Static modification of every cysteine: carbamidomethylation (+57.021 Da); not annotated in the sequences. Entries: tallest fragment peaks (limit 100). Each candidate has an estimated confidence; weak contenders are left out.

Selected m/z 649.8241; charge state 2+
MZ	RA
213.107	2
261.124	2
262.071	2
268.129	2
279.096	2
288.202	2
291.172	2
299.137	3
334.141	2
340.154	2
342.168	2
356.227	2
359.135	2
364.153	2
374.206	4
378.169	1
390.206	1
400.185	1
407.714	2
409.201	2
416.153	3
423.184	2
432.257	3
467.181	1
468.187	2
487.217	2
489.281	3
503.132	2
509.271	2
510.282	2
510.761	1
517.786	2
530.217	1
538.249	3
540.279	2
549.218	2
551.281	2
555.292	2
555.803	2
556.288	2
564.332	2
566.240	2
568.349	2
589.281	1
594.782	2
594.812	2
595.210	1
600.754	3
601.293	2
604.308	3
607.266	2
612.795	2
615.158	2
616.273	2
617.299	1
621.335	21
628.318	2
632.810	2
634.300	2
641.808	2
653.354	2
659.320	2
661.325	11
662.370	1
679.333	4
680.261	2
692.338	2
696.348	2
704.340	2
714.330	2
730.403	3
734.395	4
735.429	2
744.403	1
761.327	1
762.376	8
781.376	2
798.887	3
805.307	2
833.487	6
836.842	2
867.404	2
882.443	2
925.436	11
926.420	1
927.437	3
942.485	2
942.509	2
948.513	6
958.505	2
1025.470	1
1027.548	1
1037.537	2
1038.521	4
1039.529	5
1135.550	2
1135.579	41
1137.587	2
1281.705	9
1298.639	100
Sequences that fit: {"YPIYTGDGWVK": 0.99}
Calculated mass: 1297.6343 Da
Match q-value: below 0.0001
From protein: Nucleoporin NUP53 (NUP53, Q03790)
Protein positions: 305-315
Taxon: Saccharomyces cerevisiae
Neutral mass: 1297.634 Da
Stretches of unproven order: W9-K11
Identified fragments: 261.124 b2; 359.135 int DGW; 374.206 b3; 416.153 int GDGW; 432.257 y3; 489.281 y4; 510.761 y9-H2O++; 604.308 y5; 661.325 y6; 762.376 y7; 925.436 y8; 1038.521 y9; 1135.579 y10; 1298.639 precursor
Probable co-eluting peptide: TSYDVLPVSYR, charge 2, m/z 650.33; its peaks: 566.240 b5; 621.335 y5; 833.487 y7; 948.513 y8

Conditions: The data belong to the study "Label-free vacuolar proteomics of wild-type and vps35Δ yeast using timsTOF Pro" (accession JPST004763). This one is from Saccharomyces cerevisiae. Vacuoles were isolated from wild-type and vps35 deletion Saccharomyces cerevisiae grown to stationary phase and analysed by label-free proteomics. The aim was to identify retromer cargoes that accumulate in vacuoles when the retromer subunit Vps35 is missing. Digestion of the proteins employed trypsin. Data acquired on timsTOF Pro.